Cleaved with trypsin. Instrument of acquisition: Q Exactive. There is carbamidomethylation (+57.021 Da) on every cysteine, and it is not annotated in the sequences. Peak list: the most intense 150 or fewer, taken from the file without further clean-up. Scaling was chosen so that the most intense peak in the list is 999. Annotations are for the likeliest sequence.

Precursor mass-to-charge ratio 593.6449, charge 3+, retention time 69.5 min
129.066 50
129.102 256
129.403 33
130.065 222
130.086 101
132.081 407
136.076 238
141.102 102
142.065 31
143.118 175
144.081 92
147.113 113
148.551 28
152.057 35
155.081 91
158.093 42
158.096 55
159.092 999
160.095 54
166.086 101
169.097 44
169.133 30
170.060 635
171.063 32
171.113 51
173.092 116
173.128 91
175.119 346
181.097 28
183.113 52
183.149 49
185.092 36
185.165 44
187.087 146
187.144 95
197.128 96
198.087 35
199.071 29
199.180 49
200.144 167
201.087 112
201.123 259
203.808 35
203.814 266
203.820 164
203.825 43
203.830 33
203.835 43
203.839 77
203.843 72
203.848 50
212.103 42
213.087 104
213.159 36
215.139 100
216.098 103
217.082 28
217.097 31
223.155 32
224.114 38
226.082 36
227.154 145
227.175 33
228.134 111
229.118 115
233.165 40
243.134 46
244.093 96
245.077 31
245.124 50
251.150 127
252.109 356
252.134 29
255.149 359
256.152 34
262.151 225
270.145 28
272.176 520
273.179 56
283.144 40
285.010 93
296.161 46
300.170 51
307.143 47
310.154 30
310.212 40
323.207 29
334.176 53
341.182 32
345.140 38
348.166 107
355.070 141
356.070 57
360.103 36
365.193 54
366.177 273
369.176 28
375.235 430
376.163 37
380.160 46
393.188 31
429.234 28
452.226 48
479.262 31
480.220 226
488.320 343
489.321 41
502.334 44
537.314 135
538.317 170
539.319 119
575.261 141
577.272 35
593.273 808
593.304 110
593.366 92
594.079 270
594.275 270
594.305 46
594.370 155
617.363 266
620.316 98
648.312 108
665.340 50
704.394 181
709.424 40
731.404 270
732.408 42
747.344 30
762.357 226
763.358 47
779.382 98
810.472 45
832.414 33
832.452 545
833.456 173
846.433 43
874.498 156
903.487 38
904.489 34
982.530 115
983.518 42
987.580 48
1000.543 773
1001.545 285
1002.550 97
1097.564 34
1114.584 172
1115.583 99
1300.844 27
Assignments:
158.093  y1-NH3
159.092  immonium W
160.095  immonium W isotope
175.119  y1
245.124  y2-NH3
252.134  internal PAT-H2O
262.151  y2
270.145  internal PAT
272.176  a2
273.179  a2 isotope
300.170  b2
365.193  internal IHN
366.177  internal DIH
375.235  y3
479.262  internal IDIH
480.220  internal DIHN
617.363  y5
665.340  b5
731.404  y6
732.408  y6 isotope
762.357  b6-NH3
763.358  b6-NH3 isotope
779.382  b6
832.452  y7
833.456  y7 isotope
903.487  y8
904.489  y8 isotope
982.530  y9-H2O
983.518  y9-NH3
1000.543  y9
1001.545  y9 isotope
1002.550  y9 2nd isotope
1097.564  y10-NH3
1114.584  y10
1115.583  y10 isotope
Best candidate: WIDIHNPATNE[Methyl]VISR [0.35]; or something else [0.65]